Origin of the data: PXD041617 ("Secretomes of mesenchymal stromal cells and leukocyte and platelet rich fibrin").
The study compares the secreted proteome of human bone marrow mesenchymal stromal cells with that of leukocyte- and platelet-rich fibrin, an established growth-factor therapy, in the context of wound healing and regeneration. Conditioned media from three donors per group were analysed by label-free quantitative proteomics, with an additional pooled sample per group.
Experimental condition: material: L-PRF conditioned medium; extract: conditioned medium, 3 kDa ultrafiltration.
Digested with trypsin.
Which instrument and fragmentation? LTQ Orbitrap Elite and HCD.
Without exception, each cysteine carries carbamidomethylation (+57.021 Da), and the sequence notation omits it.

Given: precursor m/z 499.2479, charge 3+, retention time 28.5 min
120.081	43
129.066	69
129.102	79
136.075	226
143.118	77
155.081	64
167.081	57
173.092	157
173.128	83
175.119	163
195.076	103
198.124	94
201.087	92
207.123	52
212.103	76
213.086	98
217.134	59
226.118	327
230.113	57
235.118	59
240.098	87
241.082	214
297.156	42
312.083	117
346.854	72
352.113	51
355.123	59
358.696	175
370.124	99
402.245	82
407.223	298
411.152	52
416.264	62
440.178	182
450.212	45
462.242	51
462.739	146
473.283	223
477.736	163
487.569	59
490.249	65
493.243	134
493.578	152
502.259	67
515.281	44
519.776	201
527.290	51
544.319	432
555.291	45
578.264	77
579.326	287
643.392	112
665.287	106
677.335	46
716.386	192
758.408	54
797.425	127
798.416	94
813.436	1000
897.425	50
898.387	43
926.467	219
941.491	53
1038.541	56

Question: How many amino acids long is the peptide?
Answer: 12 residues in total.

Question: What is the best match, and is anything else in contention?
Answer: QEEAPQPHYQLR
Probability: 0.99

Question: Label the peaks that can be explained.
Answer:
ion	m/z
y1	175.119
y3	416.264
y4	579.326
y5	716.386
y5 2+	358.696
y6	813.436
y6 2+	407.223
y7	941.491
y8	1038.541
y8 2+	519.776
y9 2+	555.291
y7-NH3 2+	462.739
b2-H2O	240.098
b2-NH3	241.082
b3-NH3	370.124
b4-H2O	440.178
b6-H2O	665.287
b8-H2O 2+	450.212
a2	230.113
precursor-H2O 3+	493.243
precursor-NH3 3+	493.578
EA-CO internal	173.092
PQ-CO internal	198.124
EA internal	201.087
PH-CO internal	207.123
PQ internal	226.118
PH internal	235.118
APQ internal	297.156
Imm-Y	136.075